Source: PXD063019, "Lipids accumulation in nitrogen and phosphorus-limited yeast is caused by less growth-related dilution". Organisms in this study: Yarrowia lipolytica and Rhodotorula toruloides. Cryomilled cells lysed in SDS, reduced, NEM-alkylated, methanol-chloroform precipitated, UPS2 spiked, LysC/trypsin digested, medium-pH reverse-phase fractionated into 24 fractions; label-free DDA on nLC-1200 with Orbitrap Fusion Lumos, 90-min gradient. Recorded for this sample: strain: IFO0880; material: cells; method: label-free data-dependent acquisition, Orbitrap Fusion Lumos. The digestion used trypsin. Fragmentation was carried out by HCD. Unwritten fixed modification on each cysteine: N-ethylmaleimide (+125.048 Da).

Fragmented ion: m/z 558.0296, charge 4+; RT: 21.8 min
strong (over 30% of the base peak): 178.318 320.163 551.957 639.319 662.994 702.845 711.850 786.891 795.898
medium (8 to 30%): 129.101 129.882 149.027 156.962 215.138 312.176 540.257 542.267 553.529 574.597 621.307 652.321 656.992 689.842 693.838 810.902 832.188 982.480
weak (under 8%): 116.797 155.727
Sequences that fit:
#1 ELTGAHPSRPSTSTPAPTEHR	90%
Mods: none | Chemical formula: C93H149N31O33 | Theoretical neutral mass: 2228.0934 Da | Share of listed intensity explained: 74% | Backbone bonds with an ion: 6 of 20 | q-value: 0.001 | Protein: Uncharacterized protein (FGENESH: predicted gene_1.396, A0A0K3C7S4) | Protein positions: 8-28 | Protein's organism: Rhodotorula toruloides | Order not fixed by the main ion series: E1-L2, T3-H6, P7-T14, P15-A16, T18-E19, H20-R21
Fragment annotation:
215.138,a2
312.176,y2
320.163,y5++
540.257,y10-NH3++
542.267,y4
553.529,precursor-H2O++++
621.307,y5-H2O
639.319,y5
652.321,b13-H2O++
662.994,y19+++
702.845,b14-H2O++
711.850,b14++
786.891,b16-H2O++
795.898,b16++
810.902,y15++